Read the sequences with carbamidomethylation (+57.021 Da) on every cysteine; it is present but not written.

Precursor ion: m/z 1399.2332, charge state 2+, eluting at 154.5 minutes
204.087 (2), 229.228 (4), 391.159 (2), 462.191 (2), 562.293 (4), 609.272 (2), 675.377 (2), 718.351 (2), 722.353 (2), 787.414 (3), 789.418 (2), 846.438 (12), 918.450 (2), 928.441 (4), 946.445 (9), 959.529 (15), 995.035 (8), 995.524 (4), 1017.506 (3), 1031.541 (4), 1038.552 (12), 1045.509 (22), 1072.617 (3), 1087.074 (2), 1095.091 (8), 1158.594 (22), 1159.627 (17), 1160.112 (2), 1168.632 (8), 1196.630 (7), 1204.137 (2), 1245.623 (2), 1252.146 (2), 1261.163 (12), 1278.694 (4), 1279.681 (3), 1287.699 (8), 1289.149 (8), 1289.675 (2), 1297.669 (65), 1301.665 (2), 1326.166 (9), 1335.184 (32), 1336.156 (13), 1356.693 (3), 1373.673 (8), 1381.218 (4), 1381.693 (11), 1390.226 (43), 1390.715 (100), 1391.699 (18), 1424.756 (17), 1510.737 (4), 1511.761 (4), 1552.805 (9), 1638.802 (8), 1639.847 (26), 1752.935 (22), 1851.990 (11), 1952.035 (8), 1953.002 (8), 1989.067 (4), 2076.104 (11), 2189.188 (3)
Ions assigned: 562.293 [y5] | 675.377 [y6 +I] | 789.418 [y7 +N] | 846.438 [y8 +G] | 959.529 [y9 +L] | 1072.617 [y10 +L] | 1159.627 [y11 +S] | 1287.699 [y12 +Q] | 1424.756 [y13 +H] | 1552.805 [y14 +Q] | 1639.847 [y15 +S] | 1752.935 [y16 +I] | 1851.990 [y17 +V] | 1989.067 [y18 +H] | 995.035 [y18(2+)] | 2076.104 [y19 +S] | 1038.552 [y19(2+)] | 2189.188 [y20 +L] | 1095.091 [y20(2+)] | 1168.632 [y21(2+) +F] | 1204.137 [y22(2+) +A] | 1261.163 [y23(2+) +N] | 391.159 [b3 +FEN] | 462.191 [b4 +A] | 609.272 [b5 +F] | 722.353 [b6 +L] | 946.445 [b8 +SH] | 1045.509 [b9 +V] | 1158.594 [b10 +I] | 1245.623 [b11 +S] | 1373.673 [b12 +Q] | 1510.737 [b13 +H] | 1638.802 [b14 +Q] | 1952.035 [b17 +SLL] | 1196.630 [b21(2+)] | 1297.669 [b23(2+) +SD] | 1326.166 [b24(2+) +G] | 1160.112 [y21-17(2+)] | 1252.146 [y23-18(2+)] | 928.441 [b8-18] | 1289.149 [b23-17(2+)] | 918.450 [a8] | 1390.226 [precursor-18(2+)] | 1390.715 [precursor-17(2+)]
Candidate sequences:
  FENAFLSHVISQHQSLLGNIRSDGK [90%]
Mods: none
Explained intensity: 81%
Bonds covered: 22 of 24
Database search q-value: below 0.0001
From protein: ATP synthase F(1) complex subunit alpha, mitochondrial (Atp5f1a, Q03265)
Measured neutral mass: 2796.452 Da

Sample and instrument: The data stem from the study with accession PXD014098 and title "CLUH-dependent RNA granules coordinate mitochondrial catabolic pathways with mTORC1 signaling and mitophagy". The material is from Mus musculus. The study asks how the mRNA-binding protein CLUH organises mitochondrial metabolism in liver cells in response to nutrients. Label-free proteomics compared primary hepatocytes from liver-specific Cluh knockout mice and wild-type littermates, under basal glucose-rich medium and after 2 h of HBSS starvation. Proteins extracted in 4% SDS, acetone precipitated, reduced/alkylated, LysC/trypsin digested, SDB-RPS StageTip desalted; Easy nLC 1000 with 50 cm C18 column, 240 min gradient, Q Exactive Plus DDA top10 HCD; MaxQuant LFQ. Digestion protease: trypsin. Fragmentation technique: HCD.